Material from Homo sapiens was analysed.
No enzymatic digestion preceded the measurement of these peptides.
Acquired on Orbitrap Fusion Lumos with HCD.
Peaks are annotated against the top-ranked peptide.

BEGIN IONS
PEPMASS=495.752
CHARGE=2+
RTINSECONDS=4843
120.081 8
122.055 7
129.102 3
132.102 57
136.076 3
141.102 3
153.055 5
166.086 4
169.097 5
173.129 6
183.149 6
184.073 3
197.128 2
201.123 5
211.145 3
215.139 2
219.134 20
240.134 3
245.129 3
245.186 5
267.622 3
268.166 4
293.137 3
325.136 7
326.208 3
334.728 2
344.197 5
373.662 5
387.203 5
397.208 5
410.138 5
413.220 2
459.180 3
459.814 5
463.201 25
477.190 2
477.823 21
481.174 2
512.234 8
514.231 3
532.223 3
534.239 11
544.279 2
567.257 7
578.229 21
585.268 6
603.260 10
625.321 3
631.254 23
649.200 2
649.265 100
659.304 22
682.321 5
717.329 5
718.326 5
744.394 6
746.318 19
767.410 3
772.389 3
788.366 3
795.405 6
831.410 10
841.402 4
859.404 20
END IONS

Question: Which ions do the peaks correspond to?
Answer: 132.10 -> y1 +L; 245.19 -> y2 +L; 169.10 -> b2 +AP; 240.13 -> b3 +A; 387.20 -> b4 +F; 534.24 -> b5 +M[Oxidation]; 649.27 -> b6 +D; 746.32 -> b7 +P; 859.40 -> b8 +L; 585.27 -> b6-CH4SO; 631.25 -> b6-H2O; 682.32 -> b7-CH4SO; 795.41 -> b8-CH4SO; 141.10 -> a2; 718.33 -> a7; 831.41 -> a8; 183.15 -> int. PL-CO; 211.15 -> int. PL; 410.14 -> int. FM[Oxidation]D; 463.20 -> int. PAFM[Oxidation]; 481.17 -> int. AFM[Oxidation]D; 578.23 -> int. PAFM[Oxidation]D; 120.08 -> imm. F

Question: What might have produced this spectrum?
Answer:
#1 APAFM[Oxidation]DPLL	high, 95%

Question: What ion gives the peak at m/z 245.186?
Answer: The ion y2 gives the peak at m/z 245.186; it corresponds to the last 2 residues (LL), charge 1+.